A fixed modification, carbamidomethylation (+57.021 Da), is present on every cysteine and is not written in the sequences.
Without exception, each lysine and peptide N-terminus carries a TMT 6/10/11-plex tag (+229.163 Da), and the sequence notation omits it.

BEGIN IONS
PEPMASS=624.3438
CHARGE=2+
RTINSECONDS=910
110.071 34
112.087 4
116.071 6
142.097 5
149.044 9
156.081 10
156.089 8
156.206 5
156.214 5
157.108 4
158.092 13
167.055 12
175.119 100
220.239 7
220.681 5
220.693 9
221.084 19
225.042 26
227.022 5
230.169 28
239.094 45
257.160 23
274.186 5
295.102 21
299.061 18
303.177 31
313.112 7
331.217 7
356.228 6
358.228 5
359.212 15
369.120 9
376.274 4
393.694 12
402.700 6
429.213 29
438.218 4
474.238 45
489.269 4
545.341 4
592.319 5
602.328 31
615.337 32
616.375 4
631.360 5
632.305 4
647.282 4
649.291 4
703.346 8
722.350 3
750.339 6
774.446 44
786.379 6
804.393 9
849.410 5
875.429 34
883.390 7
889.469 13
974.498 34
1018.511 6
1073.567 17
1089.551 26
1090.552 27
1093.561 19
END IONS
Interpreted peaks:
175.12: y1 +R
274.19: y2 +V
545.34: y5 +TAV
616.38: y6 +A
774.45: y8 +GT
889.47: y9 +N[+0.9840]
359.21: b1 +E
474.24: b2 +N[+0.9840]
632.31: b4 +GT
703.35: b5 +A
804.39: b6 +T
875.43: b7 +A
974.50: b8 +V
1073.57: b9 +V
157.11: y1-H2O
158.09: y1-NH3
257.16: y2-NH3
356.23: y3-NH3
786.38: b6-H2O
331.22: a1
615.34: precursor-H2O²⁺
112.09: Imm-R-NH3
230.17: whole tag
Best candidate: EN[+0.9840]GTATAVVR
Confidence: confident
Also possible: nothing close
Modified residues: deamidation on N2 | Formula: C49[13C]4H91N14[15N]O19 | Calculated monoisotopic mass: 1246.6720 Da | Precursor mass error: +0.8 ppm | Explained intensity: 48% | Cleavages seen: 8 of 9 | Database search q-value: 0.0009 | Protein match: Ldh family oxidoreductase (DQK91_15650, A0A6P1ZEJ5) | Taxon: Oceanidesulfovibrio marinus | Precursor neutral mass: 1246.673 Da | Stretches of unproven order: G3-T4

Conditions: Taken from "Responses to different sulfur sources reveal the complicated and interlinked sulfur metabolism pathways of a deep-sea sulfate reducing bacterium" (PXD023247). This sample is of Oceanidesulfovibrio marinus origin. Sample conditions: run type: fraction series; strain: CS1; material: cells. Protein digestion was performed with trypsin. Fragmentation was carried out by HCD, with Q Exactive Plus as the instrument.